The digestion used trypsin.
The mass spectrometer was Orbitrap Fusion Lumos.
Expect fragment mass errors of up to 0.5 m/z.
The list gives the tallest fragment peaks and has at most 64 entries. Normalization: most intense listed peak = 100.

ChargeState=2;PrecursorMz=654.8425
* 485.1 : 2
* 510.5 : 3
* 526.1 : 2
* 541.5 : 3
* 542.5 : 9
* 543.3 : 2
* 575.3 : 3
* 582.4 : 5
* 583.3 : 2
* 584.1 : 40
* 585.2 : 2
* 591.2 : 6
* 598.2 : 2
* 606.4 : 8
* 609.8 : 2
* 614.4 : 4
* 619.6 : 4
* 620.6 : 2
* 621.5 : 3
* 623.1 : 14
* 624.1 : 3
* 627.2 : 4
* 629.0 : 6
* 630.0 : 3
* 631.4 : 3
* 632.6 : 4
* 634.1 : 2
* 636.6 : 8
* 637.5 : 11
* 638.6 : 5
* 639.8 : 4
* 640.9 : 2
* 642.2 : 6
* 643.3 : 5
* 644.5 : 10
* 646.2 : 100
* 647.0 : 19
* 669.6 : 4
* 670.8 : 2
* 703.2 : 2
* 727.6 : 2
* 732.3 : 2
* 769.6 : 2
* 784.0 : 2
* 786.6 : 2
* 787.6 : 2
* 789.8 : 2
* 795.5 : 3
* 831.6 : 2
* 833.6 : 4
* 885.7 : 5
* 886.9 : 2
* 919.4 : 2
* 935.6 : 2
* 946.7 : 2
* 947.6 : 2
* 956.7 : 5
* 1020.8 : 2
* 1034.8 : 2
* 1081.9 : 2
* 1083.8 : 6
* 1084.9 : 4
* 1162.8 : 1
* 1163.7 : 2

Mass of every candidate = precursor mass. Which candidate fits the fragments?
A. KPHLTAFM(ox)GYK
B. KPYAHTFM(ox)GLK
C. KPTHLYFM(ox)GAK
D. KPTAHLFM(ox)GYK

Answer: A (KPHLTAFM(ox)GYK).

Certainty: 98%
Annotation:
parent-H2O 2+: 646.2
y9 2+: 542.5
b6-NH3: 631.4
b7: 795.5
y6: 732.3